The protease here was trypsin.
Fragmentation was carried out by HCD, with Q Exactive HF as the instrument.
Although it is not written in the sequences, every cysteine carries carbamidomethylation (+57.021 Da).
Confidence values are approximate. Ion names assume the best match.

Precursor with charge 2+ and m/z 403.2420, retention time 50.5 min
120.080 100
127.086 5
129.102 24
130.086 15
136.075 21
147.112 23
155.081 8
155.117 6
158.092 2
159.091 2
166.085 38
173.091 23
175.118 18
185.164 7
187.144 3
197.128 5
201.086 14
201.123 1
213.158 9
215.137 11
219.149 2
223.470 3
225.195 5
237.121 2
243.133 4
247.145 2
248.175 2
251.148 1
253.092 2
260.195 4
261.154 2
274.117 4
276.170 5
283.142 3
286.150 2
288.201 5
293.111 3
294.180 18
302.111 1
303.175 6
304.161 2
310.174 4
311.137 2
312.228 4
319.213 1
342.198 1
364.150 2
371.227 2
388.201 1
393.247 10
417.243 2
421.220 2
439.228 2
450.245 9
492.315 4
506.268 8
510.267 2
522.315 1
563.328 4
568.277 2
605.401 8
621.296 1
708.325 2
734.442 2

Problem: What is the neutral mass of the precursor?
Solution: It comes to 804.469 Da, via (m/z − 1.00728) × 2.

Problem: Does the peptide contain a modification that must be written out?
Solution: Negative.

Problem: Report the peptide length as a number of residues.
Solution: Peptide length = 7 residues.

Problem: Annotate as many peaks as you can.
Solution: 147.112 [y1+], 294.180 [y2+], 393.247 [y3+], 492.315 [y4+], 605.401 [y5+], 734.442 [y6+], 201.086 [b2+], 129.102 [y1-H2O+], 130.086 [y1-NH3+], 276.170 [y2-H2O+], 173.091 [a2+], 185.164 [internal LV-CO], 213.158 [internal LV], 215.137 [internal EL-CO], 219.149 [internal VF-CO], 243.133 [internal EL], 247.145 [internal VF], 312.228 [internal LVV], 342.198 [internal ELV], 120.080 [Imm-F]

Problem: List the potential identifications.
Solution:
  AELVVFK (99%)

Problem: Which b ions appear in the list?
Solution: b2.